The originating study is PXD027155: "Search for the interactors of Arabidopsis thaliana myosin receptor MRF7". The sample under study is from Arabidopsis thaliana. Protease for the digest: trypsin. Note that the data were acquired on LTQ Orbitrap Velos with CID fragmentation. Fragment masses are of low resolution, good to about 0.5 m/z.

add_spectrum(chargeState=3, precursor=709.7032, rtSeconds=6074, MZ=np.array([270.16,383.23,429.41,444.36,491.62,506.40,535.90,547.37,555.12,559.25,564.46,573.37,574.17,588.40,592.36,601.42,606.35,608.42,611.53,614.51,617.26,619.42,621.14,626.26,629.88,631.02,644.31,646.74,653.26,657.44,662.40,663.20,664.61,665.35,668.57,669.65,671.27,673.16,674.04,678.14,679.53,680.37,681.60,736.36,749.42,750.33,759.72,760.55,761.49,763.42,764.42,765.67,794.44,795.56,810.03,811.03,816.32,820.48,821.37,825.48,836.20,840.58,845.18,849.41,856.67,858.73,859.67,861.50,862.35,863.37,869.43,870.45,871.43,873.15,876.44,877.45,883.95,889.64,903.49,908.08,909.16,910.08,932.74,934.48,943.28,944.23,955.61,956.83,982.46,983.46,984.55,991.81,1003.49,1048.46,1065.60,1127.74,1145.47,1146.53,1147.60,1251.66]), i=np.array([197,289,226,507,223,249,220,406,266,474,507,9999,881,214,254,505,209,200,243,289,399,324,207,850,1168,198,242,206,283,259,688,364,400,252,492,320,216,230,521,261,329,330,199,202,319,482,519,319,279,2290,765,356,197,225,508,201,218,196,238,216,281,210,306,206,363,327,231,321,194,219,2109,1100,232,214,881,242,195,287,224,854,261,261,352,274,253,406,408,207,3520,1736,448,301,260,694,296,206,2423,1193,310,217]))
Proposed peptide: KFETLSYLPD(+57.02)LTDSELAK, 0.90
Formula: C96H151N21O33
Calculated monoisotopic mass: 2126.0783 Da
Precursor error: +4.4 ppm
Neutral mass: 2126.088 Da
Residues the ladder does not order: K1-L5, S6-Y7, S14-K18
Ion assignments:
| m/z | ion |
|---|---|
| 547.37 | y(5) |
| 662.40 | y(6) |
| 763.42 | y(7) |
| 876.44 | y(8) |
| 1048.46 | y(9) |
| 1145.47 | y(10) |
| 573.37 | y(10)²⁺ |
| 629.88 | y(11)²⁺ |
| 619.42 | b(5) |
| 869.43 | b(7) |
| 982.46 | b(8) |
| 1251.66 | b(10) |
| 626.26 | b(10)²⁺ |
| 644.31 | y(6)-H2O |
| 663.20 | y(6) M+1 |
| 764.42 | y(7) M+1 |
| 870.45 | b(7) M+1 |
| 877.45 | y(8) M+1 |
| 983.46 | b(8) M+1 |
| 1146.53 | y(10) M+1 |